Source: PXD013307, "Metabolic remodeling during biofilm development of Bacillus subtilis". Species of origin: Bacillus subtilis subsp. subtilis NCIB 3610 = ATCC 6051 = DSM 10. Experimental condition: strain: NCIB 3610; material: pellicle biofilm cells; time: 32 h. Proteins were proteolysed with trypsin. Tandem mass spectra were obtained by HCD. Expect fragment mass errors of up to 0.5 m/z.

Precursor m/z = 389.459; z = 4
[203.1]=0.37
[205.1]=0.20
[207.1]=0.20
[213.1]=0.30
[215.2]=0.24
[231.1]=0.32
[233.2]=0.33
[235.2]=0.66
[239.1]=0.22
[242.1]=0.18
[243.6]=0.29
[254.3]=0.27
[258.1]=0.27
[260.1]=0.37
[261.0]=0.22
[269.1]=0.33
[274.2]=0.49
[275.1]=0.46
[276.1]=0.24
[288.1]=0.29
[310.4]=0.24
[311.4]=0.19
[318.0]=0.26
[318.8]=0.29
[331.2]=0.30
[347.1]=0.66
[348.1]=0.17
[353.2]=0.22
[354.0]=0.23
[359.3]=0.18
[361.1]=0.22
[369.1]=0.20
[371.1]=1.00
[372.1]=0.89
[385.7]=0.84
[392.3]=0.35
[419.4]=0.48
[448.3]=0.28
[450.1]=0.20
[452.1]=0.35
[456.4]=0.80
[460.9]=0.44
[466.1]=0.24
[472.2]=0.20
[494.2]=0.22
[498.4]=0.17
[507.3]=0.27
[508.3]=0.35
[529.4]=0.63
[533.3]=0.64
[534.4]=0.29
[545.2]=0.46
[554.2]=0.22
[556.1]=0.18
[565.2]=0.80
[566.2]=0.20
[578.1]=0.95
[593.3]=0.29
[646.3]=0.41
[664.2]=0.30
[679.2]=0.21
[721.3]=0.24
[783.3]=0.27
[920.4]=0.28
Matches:
#1 GLETPHHHLWSLK (prob. 99%)
Calculated mass: 1553.8103 Da
Explained intensity: 31%
Cleavages seen: 9 of 12
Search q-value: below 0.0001
Source protein: Uncharacterized N-acetyltransferase YycN (yycN, O32293)
Species: Bacillus subtilis
Assignments: 260.1 [y2 +LK] | 347.1 [y3 +S] | 533.3 [y4 +W] | 646.3 [y5 +L] | 783.3 [y6 +H] | 392.3 [y6^2+] | 920.4 [y7 +H] | 460.9 [y7^2+] | 529.4 [y8^2+ +H] | 578.1 [y9^2+ +P] | 385.7 [y9^3+] | 419.4 [y10^3+ +T] | 318.0 [b6^2+] | 242.1 [y2-H2O] | 534.4 [y4 iso1]